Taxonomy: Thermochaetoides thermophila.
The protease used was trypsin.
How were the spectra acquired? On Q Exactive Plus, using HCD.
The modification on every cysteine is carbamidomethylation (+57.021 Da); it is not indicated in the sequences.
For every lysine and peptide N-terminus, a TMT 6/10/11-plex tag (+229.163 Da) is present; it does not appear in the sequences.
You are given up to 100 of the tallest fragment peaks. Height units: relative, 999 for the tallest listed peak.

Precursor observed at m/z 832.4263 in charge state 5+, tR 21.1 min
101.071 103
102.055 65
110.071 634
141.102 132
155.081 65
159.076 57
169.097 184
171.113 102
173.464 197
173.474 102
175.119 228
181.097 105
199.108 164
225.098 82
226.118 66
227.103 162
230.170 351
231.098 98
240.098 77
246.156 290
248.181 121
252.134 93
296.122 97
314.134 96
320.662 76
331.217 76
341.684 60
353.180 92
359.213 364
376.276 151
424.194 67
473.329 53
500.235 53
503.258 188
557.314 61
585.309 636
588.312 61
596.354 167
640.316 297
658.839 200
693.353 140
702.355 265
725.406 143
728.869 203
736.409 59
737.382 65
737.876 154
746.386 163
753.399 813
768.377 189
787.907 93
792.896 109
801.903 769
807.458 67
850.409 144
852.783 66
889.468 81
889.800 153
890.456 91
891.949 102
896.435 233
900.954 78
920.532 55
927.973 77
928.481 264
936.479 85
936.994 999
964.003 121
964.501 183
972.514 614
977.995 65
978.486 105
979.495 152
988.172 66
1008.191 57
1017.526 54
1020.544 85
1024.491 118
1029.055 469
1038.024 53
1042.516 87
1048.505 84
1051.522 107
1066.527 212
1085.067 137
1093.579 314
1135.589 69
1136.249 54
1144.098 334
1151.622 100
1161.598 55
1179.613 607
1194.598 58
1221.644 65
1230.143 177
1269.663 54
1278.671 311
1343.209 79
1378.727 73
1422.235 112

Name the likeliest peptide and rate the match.
1) EPEPAPESLHSAQPTATELAPSRPLQGLQQQHQEAR (0.99)

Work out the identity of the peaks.
101.071 -> imm(Q), 102.055 -> imm(E), 110.071 -> imm(H), 141.102 -> PA-CO internal, 159.076 -> SA internal, 169.097 -> PA internal, 171.113 -> GL internal, 175.119 -> y1, 181.097 -> PT-H2O internal, 199.108 -> PT internal, 225.098 -> HS internal, 226.118 -> QP internal, 227.103 -> PE internal, 230.170 -> whole tag, 231.098 -> TE internal, 246.156 -> y2, 252.134 -> y4++, 296.122 -> PES-H2O internal, 314.134 -> PES internal, 320.662 -> y5++, 331.217 -> a1, 359.213 -> b1, 424.194 -> HSAQ internal, 500.235 -> PTATE internal, 503.258 -> y4, 557.314 -> a3, 585.309 -> b3, 640.316 -> y5, 658.839 -> b10++, 693.353 -> b11-H2O++, 702.355 -> b11++, 725.406 -> a5, 728.869 -> b12-H2O++, 737.876 -> b12++, 753.399 -> b5, 768.377 -> y6, 792.896 -> b13-H2O++, 801.903 -> b13++, 852.783 -> y23+++, 891.949 -> b15-H2O++, 896.435 -> y7, 900.954 -> b15++, 928.481 -> y16-NH3++, 936.479 -> b16++, 936.994 -> y16++, 964.003 -> y17-NH3++, 964.501 -> y17-NH3++ isotope, 972.514 -> y17++, 977.995 -> b17-H2O++, 978.486 -> b17-NH3++, 979.495 -> b7, 1020.544 -> y18-NH3++, 1024.491 -> y8, 1029.055 -> y18++, 1042.516 -> b18-H2O++, 1051.522 -> b18++, 1066.527 -> b8, 1085.067 -> y19-NH3++, 1093.579 -> y19++, 1135.589 -> y20-NH3++, 1144.098 -> y20++, 1151.622 -> a9, 1161.598 -> b9-H2O, 1179.613 -> b9, 1194.598 -> y10, 1230.143 -> y22++, 1269.663 -> y23-H2O++, 1278.671 -> y23++

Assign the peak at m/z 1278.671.
m/z 1278.671 is labelled y23++, which refers to the last 23 residues (PTATELAPSRPLQGLQQQHQEAR), charge 2+.

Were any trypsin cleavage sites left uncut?
It has none.